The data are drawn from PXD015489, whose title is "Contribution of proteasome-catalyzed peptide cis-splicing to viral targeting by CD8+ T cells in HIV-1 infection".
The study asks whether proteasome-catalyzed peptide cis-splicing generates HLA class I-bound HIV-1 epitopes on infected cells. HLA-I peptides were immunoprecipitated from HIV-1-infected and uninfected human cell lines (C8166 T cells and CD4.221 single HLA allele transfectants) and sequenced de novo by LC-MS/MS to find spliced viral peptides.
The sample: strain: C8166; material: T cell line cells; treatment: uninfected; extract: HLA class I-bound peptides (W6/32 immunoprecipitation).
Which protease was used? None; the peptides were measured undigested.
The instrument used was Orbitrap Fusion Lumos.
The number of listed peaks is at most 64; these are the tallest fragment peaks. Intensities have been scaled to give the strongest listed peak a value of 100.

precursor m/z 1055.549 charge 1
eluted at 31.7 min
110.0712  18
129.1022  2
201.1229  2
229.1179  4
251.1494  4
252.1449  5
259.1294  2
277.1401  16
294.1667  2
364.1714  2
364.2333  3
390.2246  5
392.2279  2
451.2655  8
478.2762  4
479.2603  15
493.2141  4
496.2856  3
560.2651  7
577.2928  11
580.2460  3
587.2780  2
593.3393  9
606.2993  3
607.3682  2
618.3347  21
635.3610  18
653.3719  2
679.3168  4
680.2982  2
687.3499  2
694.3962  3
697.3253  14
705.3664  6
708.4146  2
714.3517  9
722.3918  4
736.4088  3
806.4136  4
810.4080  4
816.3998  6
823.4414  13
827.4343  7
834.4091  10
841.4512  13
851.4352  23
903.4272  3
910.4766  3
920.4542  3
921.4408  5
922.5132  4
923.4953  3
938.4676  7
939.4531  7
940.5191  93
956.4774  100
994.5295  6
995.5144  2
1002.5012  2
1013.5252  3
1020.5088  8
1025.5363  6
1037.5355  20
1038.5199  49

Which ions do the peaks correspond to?
110.07 = imm(H), 201.12 = a2, 229.12 = b2, 251.15 = internal-LH, 294.17 = internal-HR, 364.23 = internal-ILH, 451.27 = a4, 479.26 = b4, 560.27 = y5-17, 577.29 = y5, 607.37 = a5, 618.33 = b5-17, 635.36 = b5, 694.40 = a6, 697.33 = y6-17, 705.37 = b6-17, 714.35 = y6, 722.39 = b6, 810.41 = y7-17, 823.44 = a7, 827.43 = y7, 834.41 = b7-17, 851.44 = b7, 910.48 = a8, 920.45 = b8-18, 921.44 = b8-17, 922.51 = y8-18, 923.50 = y8-17, 938.47 = b8, 940.52 = y8, 1037.54 = p-18, 1038.52 = p-17

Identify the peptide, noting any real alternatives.
DILHRSESV
Estimated confidence: secure

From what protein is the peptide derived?
Putative tripartite motif-containing protein 49B (TRIM49B, A6NDI0), residues 250 to 258 (not unique: other genes encoding it, 3).

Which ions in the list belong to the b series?
b2, b4, b5, b6, b7 and b8.